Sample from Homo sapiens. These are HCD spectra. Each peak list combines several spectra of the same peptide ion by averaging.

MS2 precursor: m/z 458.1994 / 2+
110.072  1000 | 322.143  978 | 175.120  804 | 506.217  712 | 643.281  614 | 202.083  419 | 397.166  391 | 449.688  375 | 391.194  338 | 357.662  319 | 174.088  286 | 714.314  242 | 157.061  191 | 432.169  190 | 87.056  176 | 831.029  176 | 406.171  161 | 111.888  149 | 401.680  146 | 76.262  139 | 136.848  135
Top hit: NSAHDTDR
Confidence in the match: 99%
Mods: none
Elemental formula: C34H54N14O16
Calculated mass: 914.3842 Da
Backbone bonds with an ion: 5 of 7
Source protein: Protein-glutamine gamma-glutamyltransferase E (TGM3, Q08188)
Location: 298-305
Order not shown by the fragments: N1-S2, T6-D7
Assigned peaks: 110.072: Imm-H | 322.143: y5(2+) | 175.120: y1 | 506.217: y4 | 643.281: y5 | 202.083: b2 | 449.688: parent-NH3(2+) | 391.194: y3 | 357.662: y6(2+) | 174.088: a2 | 714.314: y6 | 87.056: a1